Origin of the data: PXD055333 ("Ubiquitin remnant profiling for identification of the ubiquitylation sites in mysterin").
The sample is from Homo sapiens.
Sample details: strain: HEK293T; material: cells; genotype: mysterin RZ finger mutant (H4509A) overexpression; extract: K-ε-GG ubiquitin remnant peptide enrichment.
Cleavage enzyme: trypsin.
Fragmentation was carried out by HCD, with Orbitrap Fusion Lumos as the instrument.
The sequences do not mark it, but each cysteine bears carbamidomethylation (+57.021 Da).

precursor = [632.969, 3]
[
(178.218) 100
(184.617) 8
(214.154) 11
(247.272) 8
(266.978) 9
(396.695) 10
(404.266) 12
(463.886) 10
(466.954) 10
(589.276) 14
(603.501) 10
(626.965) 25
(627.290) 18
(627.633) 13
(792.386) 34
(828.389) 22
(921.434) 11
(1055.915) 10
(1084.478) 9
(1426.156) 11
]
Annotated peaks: y3 at 404.266; y7 at 792.386; y7++ at 396.695; y8 at 921.434; y9 at 1084.478; y13++ at 828.389; a2 at 214.154; prec-H2O+++ at 626.965; prec-NH3+++ at 627.290
Best candidate: QLAEK[GG]EYEGSEDTRK, 0.90
Molecular formula: C78H125N23O32
Matched intensity: 43%
Backbone bonds with an ion: 5 of 14